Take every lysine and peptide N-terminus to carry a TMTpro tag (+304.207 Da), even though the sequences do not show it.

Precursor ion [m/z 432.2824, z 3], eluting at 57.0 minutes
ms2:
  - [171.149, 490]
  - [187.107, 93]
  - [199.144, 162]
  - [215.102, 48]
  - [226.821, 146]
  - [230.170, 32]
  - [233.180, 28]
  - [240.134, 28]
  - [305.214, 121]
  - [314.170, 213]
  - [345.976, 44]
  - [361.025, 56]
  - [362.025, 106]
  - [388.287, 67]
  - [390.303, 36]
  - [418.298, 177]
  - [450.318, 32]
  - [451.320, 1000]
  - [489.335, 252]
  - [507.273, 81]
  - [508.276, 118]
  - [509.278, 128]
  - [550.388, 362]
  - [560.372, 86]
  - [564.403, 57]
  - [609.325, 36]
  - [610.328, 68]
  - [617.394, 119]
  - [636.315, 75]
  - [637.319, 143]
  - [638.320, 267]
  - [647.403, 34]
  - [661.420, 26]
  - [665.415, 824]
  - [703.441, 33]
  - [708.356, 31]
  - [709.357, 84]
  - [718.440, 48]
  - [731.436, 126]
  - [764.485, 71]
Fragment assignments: 451.32 (y1); 564.40 (y2); 418.30 (b1); 489.34 (b2); 560.37 (b3); 617.39 (b4); 731.44 (b5); 661.42 (y3-NH3); 718.44 (y4-NH3); 390.30 (a1); 703.44 (a5); 305.21 (intact tag)
Possible identities: {"LAAGNLK": "firm, 99%"}
Modifications: only the fixed ones | Molecular formula: C46[13C]14H105N11[15N]4O15 | Monoisotopic mass: 1293.8266 Da | Explained intensity: 35% | Protein match: Uncharacterized protein (Bd3604, Q6MHE5) | Protein's organism: Bdellovibrio bacteriovorus | Precursor neutral mass: 1293.825 Da | Order not fixed by the main ion series: none

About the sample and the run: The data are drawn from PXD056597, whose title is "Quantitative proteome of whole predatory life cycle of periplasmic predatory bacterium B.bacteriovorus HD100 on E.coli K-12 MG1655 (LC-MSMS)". Sample: Bdellovibrio bacteriovorus HD100. Sample conditions: strain: HD100 and K-12 MG1655; material: cell pellet; genotype: wild type; medium: Ca/HEPES buffer. The digesting enzyme was trypsin. Instrument | Orbitrap Fusion Lumos.